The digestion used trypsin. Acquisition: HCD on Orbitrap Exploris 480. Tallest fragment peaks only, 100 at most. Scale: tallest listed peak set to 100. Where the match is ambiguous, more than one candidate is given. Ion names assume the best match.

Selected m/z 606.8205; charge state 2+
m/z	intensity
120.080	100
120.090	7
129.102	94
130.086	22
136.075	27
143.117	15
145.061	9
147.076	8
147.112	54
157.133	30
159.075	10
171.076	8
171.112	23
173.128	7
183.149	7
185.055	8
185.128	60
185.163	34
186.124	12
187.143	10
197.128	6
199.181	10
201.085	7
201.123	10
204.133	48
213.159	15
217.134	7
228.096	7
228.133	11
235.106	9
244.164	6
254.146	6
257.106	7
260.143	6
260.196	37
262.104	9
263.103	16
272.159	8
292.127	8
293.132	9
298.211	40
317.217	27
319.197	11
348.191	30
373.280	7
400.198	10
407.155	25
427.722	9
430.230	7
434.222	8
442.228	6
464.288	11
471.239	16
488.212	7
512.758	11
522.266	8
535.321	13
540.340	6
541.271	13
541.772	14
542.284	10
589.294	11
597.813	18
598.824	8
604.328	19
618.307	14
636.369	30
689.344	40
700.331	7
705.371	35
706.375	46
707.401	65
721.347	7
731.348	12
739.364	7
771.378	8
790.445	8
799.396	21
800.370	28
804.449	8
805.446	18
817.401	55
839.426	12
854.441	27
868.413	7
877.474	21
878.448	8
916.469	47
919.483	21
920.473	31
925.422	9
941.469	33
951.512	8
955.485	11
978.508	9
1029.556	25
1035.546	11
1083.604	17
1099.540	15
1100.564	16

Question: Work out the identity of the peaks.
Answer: 120.08 = imm F | 129.10 = y1-H2O | 130.09 = y1-NH3 | 143.12 = a2 | 147.11 = y1 | 171.11 = b2 | 186.12 = y2-H2O | 204.13 = y2 | 244.16 = a3 | 254.15 = b3-H2O | 272.16 = b3 | 317.22 = y3 | 407.16 = int(TSM(+15.99)A) | 427.72 = y8 2+ | 442.23 = b5-CH4SO | 464.29 = y4 | 471.24 = y9 2+ | 488.21 = b5-H2O | 512.76 = y10-H2O 2+ | 535.32 = y5 | 541.27 = y11-H2O 2+ | 541.77 = y11-H2O 2+ isotope | 597.81 = p-H2O 2+ | 636.37 = y6 | 707.40 = y7 | 790.45 = y8-CH4SO | 854.44 = y8 | 877.47 = y9-CH4SO | 941.47 = y9 | 1035.55 = y11-CH4SO | 1099.54 = y11

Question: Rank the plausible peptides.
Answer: LGTSM(+15.99)ATAFLGK - 99%

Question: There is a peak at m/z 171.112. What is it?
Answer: The ion at m/z 171.112 is b2, corresponding to the first 2 residues (LG), charge 1+.